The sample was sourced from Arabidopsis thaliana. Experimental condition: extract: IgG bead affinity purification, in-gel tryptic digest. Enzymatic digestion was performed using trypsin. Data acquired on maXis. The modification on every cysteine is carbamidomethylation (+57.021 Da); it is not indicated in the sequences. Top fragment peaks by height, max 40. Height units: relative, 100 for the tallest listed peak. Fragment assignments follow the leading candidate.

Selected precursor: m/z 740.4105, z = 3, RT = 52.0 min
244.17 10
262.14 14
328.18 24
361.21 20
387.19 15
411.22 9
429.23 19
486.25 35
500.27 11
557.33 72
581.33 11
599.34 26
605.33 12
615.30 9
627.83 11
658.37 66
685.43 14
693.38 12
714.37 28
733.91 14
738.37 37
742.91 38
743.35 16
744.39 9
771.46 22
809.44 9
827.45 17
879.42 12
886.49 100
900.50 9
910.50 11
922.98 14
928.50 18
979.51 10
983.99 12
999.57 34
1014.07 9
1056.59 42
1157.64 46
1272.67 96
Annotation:
244.17,y2
685.43,y7
714.37,b5
809.44,b6-H2O
827.45,b6
900.50,y16^2
922.98,b16-H2O^2
Possible sequences:
1. KYQFFLQHLDTIGVATLPK, 90%
PTMs: none | Monoisotopic mass: 2218.2150 Da | Error: -2.4 ppm | Share of listed intensity explained: 10% | Bond coverage: 5 of 18 | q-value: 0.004 | Observed mass: 2218.210 Da